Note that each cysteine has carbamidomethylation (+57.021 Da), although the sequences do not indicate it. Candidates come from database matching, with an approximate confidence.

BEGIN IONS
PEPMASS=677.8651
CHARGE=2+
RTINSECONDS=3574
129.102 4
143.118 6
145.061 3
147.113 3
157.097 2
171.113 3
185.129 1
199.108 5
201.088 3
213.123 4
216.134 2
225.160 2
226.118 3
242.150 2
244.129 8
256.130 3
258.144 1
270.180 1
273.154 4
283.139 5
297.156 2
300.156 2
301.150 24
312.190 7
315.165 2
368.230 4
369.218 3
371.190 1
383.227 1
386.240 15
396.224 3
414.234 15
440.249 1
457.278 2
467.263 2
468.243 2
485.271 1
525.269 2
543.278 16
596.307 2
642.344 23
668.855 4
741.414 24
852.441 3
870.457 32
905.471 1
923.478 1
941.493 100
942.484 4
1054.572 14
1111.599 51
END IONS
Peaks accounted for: [(147.113, "y1+ +K"), (543.278, "y5+"), (642.344, "y6+ +V"), (741.414, "y7+ +V"), (870.457, "y8+ +E"), (1054.572, "y10+ +IA"), (1111.599, "y11+ +G"), (145.061, "b2+ +SG"), (244.129, "b3+ +V"), (301.150, "b4+ +G"), (414.234, "b5+ +I"), (485.271, "b6+ +A"), (941.493, "b10+"), (129.102, "y1-H2O+"), (525.269, "y5-H2O+"), (852.441, "y8-H2O+"), (226.118, "b3-H2O+"), (283.139, "b4-H2O+"), (396.224, "b5-H2O+"), (467.263, "b6-H2O+"), (596.307, "b7-H2O+"), (923.478, "b10-H2O+"), (216.134, "a3+"), (273.154, "a4+"), (386.240, "a5+"), (457.278, "a6+"), (668.855, "p-H2O++"), (143.118, "int GI-CO"), (157.097, "int GV"), (171.113, "int GI"), (185.129, "int IA"), (201.088, "int AE"), (242.150, "int GIA"), (270.180, "int VGI"), (300.156, "int AEV"), (371.190, "int GIAE")]
Possible peptides: {"SGVGIAEVVEN(-17.03)GLK": "more likely than not, 65%", "none of these": "less likely, 35%"}

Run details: Organism of origin: Sordaria macrospora. Conditions of this sample: strain: R19027 (wild type); genotype: wild type; genome: PRJNA391581; material: mycelium; time: 7 days; medium: BMM liquid medium; method: trypsin digestion, pH 8. Peptides were generated by digestion with trypsin.